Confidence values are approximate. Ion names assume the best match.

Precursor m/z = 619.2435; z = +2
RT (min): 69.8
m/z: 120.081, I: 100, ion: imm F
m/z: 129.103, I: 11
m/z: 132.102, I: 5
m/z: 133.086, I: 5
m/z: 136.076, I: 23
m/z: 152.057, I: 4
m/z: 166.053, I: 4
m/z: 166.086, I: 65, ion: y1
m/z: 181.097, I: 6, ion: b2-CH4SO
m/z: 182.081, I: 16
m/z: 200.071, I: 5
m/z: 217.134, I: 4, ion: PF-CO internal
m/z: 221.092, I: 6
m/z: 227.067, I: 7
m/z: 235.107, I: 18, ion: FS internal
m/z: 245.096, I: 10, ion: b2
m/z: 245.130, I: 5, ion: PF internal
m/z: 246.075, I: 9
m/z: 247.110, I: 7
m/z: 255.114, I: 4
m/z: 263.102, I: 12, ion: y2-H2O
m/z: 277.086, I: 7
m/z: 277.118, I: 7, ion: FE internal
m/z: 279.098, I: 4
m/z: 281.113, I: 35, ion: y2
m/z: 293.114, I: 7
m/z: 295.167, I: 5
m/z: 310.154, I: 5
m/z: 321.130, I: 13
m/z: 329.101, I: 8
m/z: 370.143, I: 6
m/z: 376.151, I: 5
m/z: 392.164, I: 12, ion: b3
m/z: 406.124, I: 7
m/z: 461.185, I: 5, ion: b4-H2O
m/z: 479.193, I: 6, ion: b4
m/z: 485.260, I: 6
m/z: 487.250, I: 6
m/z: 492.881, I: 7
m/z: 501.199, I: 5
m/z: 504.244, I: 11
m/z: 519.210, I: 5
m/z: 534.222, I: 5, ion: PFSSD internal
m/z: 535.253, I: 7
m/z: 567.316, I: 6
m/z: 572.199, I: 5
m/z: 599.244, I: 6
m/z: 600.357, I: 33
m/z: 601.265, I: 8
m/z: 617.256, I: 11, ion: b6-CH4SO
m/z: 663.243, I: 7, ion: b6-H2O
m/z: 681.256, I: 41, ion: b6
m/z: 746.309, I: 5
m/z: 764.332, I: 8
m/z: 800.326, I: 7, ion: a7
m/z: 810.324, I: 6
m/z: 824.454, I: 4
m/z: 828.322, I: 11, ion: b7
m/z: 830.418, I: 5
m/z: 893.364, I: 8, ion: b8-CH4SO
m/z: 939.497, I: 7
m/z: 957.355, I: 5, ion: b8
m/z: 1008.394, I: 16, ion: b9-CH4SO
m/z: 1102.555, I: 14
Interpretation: M[Oxidation]PFSSDFEDF
Confidence in the match: 99%
Close rivals: none found
Modifications: oxidation on M1
Chemical formula: C56H72N10O20S
Calculated monoisotopic mass: 1236.4645 Da
Explained intensity: 55%
Organism: Homo sapiens
Measured neutral mass: 1236.472 Da

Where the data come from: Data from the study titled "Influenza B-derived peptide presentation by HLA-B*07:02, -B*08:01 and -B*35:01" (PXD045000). Biological source: Homo sapiens. Sample details: strain: C1R.B*35:01; material: B-lymphoblastoid cells; genotype: transfected with HLA-B*35:01; treatment: uninfected; extract: HLA class I peptides immunopurified with W6/32 antibody; fraction: pool 5. The peptides were not produced by a protease digestion step. Instrument used: Q Exactive.